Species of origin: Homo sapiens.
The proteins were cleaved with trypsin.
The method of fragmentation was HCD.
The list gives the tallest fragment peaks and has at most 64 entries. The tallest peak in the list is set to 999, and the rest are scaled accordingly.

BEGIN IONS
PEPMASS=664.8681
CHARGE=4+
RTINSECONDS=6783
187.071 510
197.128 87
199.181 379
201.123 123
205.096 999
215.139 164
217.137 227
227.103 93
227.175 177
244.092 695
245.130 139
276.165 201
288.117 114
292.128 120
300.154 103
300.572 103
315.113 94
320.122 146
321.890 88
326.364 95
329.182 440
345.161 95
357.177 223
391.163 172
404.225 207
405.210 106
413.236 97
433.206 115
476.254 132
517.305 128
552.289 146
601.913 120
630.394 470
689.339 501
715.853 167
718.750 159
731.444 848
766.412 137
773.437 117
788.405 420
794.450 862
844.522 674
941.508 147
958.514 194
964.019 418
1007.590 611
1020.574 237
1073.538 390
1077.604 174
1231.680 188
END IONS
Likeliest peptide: FGEGIIITTHDKLSHYLTLLTQR [confident, 99%]
Mods: none
Formula: C121H194N32O35
Calculated monoisotopic mass: 2655.4384 Da
Precursor mass error: +1.8 ppm
Bond coverage: 12 of 22
Taxon: Homo sapiens
Precursor neutral mass: 2655.443 Da
Ions assigned:
404.225,y3
517.305,y4
630.394,y5
731.444,y6
844.522,y7
1007.590,y8
1231.680,y10
794.450,y13^2+
964.019,y16^2+
1020.574,y17^2+
205.096,b2
391.163,b4
187.071,internal GE
197.128,internal IT-H2O
199.181,internal II-CO
201.123,internal LS
215.139,internal IT
227.175,internal II
244.092,internal GEG
300.154,internal EGI
357.177,internal GEGI